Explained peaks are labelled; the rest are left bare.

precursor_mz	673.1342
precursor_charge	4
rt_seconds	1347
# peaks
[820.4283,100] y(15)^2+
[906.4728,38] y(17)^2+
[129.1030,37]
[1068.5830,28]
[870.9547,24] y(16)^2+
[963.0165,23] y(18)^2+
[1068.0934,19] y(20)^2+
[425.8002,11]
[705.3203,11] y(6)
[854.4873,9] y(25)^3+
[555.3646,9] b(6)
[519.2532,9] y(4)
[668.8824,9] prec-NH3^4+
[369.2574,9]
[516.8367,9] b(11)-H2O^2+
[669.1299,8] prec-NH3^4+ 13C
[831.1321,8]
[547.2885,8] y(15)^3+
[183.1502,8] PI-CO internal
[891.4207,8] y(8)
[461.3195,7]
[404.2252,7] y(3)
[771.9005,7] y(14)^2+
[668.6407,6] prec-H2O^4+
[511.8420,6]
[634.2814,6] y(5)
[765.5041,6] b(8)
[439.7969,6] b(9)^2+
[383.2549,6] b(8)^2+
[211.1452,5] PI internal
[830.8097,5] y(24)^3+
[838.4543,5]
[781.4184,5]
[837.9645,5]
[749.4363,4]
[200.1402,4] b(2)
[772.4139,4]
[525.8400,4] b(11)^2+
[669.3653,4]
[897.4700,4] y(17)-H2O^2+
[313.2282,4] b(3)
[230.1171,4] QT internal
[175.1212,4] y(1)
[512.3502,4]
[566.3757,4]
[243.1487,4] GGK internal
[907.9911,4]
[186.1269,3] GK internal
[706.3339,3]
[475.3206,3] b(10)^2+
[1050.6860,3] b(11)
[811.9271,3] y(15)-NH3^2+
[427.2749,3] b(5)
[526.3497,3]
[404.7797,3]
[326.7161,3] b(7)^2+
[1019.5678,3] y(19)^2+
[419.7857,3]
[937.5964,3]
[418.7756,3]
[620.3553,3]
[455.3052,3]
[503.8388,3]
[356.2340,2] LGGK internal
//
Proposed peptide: KALGGKPIIATPGIRPLDSVADDQTR
ID confidence: 0.99
Molecular formula: C117H201N35O37
Monoisotopic mass: 2688.4923 Da
Precursor error: +5.7 ppm
Matched intensity: 70%
Bonds covered: 17 of 25
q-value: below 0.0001
Order not shown by the fragments: G13-D18, S19-V20, Q24-T25

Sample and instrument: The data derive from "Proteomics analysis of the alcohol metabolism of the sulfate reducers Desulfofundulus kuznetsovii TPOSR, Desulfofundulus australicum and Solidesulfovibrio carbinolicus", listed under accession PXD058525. The proteins underwent trypsin digestion. Spectra from Orbitrap Exploris 480, fragmentation method HCD.